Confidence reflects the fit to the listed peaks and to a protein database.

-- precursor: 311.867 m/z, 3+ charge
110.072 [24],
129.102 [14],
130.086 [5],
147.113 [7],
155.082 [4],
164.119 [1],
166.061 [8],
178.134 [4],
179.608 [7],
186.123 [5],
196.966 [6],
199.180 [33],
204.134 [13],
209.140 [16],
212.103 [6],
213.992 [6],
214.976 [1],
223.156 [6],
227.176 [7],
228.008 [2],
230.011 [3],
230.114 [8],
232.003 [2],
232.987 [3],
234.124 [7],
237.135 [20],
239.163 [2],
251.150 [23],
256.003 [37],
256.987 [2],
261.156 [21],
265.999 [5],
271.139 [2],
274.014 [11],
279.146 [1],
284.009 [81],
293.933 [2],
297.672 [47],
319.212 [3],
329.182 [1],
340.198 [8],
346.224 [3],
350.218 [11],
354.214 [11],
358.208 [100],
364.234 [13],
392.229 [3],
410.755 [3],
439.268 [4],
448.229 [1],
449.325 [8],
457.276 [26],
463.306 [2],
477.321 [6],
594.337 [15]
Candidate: IIIHVPGGK
Probability: 99%
Could also be: nothing close
Molecular formula: C44H76N12O10
Monoisotopic mass: 932.5807 Da
Bonds covered: 8 of 8
From protein: Protein mono-ADP-ribosyltransferase PARP15 (PARP15, Q460N3)
Position in protein: 374-382
Protein's organism: Homo sapiens
Order not fixed by the main ion series: none
Peak labels: 110.072: imm. H; 129.102: y1-18; 130.086: y1-17; 147.113: y1; 155.082: internal-PG; 179.608: y4^2; 186.123: y2-18; 199.180: a2; 204.134: y2; 209.140: internal-HV-28; 212.103: internal-PGG; 223.156: internal-IH-28; 227.176: b2; 237.135: internal-HV; 239.163: b4^2; 251.150: internal-IH; 261.156: y3; 297.672: y6^2; 340.198: y4-18; 350.218: internal-IHV; 354.214: y7^2; 358.208: y4; 364.234: internal-IIH; 410.755: y8^2; 449.325: a4; 457.276: y5; 463.306: internal-IIHV; 477.321: b4; 594.337: y6

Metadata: Sample from Homo sapiens. Cleavage enzyme: trypsin. Dissociation method: HCD.